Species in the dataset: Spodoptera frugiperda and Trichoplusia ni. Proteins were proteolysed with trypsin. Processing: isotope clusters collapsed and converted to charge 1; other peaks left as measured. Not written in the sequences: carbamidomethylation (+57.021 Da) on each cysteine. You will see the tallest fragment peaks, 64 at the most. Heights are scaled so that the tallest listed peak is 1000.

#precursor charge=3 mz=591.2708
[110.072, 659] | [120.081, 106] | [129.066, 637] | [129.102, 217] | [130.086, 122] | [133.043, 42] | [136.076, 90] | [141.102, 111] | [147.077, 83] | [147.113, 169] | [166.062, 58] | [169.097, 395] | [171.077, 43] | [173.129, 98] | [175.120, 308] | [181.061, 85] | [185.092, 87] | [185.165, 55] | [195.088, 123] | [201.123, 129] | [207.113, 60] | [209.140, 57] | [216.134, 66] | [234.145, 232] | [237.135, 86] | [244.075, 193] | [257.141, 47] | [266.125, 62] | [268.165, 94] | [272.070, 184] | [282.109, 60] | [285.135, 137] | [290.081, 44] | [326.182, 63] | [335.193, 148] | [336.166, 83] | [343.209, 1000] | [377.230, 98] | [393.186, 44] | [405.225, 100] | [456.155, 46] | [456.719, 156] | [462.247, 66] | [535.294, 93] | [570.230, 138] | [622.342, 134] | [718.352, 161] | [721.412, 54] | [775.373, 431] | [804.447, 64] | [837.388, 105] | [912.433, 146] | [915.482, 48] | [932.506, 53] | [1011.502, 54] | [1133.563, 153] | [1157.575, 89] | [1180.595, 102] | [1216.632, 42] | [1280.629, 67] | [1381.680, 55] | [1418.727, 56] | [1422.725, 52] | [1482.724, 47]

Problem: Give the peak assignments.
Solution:
110.072	Imm-H
120.081	Imm-F
129.102	y1-H2O
130.086	y1-NH3
133.043	Imm-C(cam)
147.113	y1
216.134	y2-H2O
234.145	y2
272.070	b2-H2O
290.081	b2
335.193	y3
622.342	y6
721.412	y7
804.447	y8-CH4SO
932.506	y9-CH4SO
1133.563	y10
1216.632	y11-CH4SO
1280.629	y11
1381.680	y12
1418.727	y13-CH4SO
1482.724	y13

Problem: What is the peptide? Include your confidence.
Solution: ECTTFHQM[Oxidation]VSSLTSK
Match confidence: confident, 99%

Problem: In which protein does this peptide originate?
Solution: Ankyrin repeat and MYND domain-containing protein 2 (LOC126912202, A0A9R0F1I1, Spodoptera frugiperda), residues 285 to 299; number of other genes with the same peptide: 1.

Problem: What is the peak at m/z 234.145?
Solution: Assignment for m/z 234.145: y2, i.e. the last 2 residues (SK), charge 1+.

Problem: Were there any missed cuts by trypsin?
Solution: No missed sites.